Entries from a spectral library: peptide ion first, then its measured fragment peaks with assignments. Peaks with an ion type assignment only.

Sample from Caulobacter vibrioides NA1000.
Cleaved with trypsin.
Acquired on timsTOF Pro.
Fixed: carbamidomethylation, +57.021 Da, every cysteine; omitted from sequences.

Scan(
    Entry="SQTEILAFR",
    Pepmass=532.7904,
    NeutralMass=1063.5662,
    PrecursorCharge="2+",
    mass=[216.098, 305.160, 317.144, 393.225, 428.176, 472.242, 506.307, 541.258, 559.273, 619.392, 748.432, 831.464, 849.482],
    intensity=[72, 48, 55, 273, 42, 32, 427, 56, 31, 519, 193, 41, 999],
    ann=["b2", "y2-NH3", "b3", "y3", "b4-H2O", "int(QTEI)", "y4", "b5-H2O", "b5", "y5", "y6", "y7-H2O", "y7"]
)
Match probability: 0.99

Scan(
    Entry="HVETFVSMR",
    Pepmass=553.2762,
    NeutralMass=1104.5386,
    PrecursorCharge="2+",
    mass=[209.139, 492.254, 544.274, 639.326, 740.364, 869.420, 968.489],
    intensity=[504, 201, 280, 168, 149, 583, 999],
    ann=["a2", "y4", "p-H2O(2+)", "y5", "y6", "y7", "y8"]
)
Match probability: 0.99